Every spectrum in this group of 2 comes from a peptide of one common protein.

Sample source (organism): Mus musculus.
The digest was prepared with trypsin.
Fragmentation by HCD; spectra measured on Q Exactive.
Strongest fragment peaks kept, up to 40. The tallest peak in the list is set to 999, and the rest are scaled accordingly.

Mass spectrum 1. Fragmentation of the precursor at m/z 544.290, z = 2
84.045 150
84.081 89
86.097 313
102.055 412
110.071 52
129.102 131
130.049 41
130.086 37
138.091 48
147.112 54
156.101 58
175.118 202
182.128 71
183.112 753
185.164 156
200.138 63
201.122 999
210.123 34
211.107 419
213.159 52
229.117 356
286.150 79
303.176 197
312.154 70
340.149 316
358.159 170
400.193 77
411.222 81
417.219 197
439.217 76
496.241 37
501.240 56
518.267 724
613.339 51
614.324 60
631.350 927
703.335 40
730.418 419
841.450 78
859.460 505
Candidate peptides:
1) Q[Deamidated]VEVLTNQR, confident
Peak annotations: 201.122 [a2], 631.350 [y5], 518.267 [y4], 859.460 [y7], 730.418 [y6], 211.107 [b2-H2O], 102.055 [a1], 229.117 [b2], 340.149 [b3-H2O], 86.097 [L/I immonium], 175.118 [y1], 417.219 [y3], 303.176 [y2], 358.159 [b3], 185.164 [internal-VL-CO], 84.045 [E-H2O immonium], 286.150 [y2-NH3], 841.450 [y7-H2O], 400.193 [y3-NH3], 439.217 [b4-H2O], 614.324 [y5-NH3], 501.240 [y4-NH3], 213.159 [internal-VL], 613.339 [y5-H2O]

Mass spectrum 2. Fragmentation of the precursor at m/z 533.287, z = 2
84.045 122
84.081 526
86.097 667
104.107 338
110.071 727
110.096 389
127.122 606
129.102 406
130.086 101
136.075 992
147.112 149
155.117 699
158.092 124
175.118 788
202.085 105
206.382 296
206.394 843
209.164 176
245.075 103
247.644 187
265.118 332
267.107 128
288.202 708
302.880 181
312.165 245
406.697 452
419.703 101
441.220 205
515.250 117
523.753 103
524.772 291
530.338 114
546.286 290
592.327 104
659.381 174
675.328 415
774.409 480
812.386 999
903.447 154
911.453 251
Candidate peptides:
1) [Delta:H(2)C(2)]-KVHEEEIR, probable
Peak annotations: 812.386 [y6], 175.118 [y1], 110.071 [H immonium], 288.202 [y2], 155.117 [b1], 86.097 [L/I immonium], 127.122 [a1], 84.081 [K-NH3 immonium], 406.697 [y6^2], 675.328 [y5], 524.772 [prec-NH3^2], 546.286 [y4], 911.453 [y7], 267.107 [internal-HE], 158.092 [y1-NH3], 84.045 [E-H2O immonium]

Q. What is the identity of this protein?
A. Desmin (Des, P31001).

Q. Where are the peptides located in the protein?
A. QVEVLTNQR (164-172), KVHEEEIR (240-247).

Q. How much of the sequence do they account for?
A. 17 out of 469 residues (4%).